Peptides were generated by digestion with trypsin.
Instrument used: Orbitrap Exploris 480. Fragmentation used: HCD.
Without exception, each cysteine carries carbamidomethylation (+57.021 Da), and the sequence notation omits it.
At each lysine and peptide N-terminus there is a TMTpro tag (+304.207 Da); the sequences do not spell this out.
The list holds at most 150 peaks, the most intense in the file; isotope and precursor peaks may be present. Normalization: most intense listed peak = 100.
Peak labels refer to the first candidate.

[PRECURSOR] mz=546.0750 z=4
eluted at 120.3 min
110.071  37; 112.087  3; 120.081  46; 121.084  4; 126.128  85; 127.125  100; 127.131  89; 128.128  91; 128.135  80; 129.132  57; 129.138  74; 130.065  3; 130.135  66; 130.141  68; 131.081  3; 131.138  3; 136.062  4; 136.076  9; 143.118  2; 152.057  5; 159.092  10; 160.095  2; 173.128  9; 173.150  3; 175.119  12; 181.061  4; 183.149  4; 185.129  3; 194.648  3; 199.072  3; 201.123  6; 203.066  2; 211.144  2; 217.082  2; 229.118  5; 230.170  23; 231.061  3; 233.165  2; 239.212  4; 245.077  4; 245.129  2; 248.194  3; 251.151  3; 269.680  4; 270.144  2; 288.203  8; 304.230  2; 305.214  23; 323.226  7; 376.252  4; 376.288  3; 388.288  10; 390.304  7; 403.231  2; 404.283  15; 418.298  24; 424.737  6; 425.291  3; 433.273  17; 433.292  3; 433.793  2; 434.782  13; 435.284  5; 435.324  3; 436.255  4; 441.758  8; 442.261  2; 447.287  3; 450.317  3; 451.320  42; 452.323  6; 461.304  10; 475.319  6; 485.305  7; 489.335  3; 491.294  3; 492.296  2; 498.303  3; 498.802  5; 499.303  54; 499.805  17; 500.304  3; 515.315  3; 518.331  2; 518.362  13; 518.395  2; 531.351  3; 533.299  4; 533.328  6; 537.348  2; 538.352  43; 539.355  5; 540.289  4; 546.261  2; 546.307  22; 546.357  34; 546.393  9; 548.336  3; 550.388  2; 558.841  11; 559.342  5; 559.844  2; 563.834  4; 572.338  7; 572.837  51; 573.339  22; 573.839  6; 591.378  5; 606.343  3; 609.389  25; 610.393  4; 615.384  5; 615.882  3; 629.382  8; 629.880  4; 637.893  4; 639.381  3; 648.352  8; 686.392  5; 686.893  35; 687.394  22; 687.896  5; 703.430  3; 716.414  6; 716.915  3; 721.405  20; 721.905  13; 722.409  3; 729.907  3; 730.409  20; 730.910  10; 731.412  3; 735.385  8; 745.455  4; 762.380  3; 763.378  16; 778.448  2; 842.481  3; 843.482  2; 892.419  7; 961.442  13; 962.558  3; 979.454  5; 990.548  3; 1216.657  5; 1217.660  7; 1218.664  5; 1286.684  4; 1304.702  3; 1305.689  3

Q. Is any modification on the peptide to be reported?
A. No, none to report.

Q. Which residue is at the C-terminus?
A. Lysine [K].

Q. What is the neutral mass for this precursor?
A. Take the m/z, subtract 1.00728, multiply what remains by 4, and you get 2180.271 Da.

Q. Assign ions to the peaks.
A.
451.32,y1 +K
538.35,y2 +S
269.68,y2++
609.39,y3 +A
436.26,b1 +M
434.78,b2++ +K
499.30,b3++ +E
572.84,b4++ +F
629.38,b5++ +L
686.89,b6++ +D
730.41,b7++ +S
591.38,y3-H2O
563.83,b4-H2O++
721.41,b7-H2O++
173.13,SL-CO internal
185.13,LA internal
201.12,SL internal
203.07,DS internal
229.12,LD internal
120.08,imm. F
305.21,whole tag
126.13,reporter
127.13,reporter
127.13,reporter
128.13,reporter
128.14,reporter
129.13,reporter
129.14,reporter
130.14,reporter
130.14,reporter
131.14,reporter
121.08,imm. F M+1
435.28,b2++ M+1
452.32,y1 M+1
499.81,b3++ M+1
500.30,b3++ M+2
539.36,y2 M+1
573.34,b4++ M+1
573.84,b4++ M+2
610.39,y3 M+1
629.88,b5++ M+1
687.39,b6++ M+1
687.90,b6++ M+2
721.91,b7-H2O++ M+1
722.41,b7-H2O++ M+2
730.91,b7++ M+1
731.41,b7++ M+2

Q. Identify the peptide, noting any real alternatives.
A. {"MKEFLDSLASK": 0.99}

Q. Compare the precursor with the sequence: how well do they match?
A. Error in ppm: +0.6 (calculated m/z 546.0747).

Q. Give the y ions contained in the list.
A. y1, y2 and y3.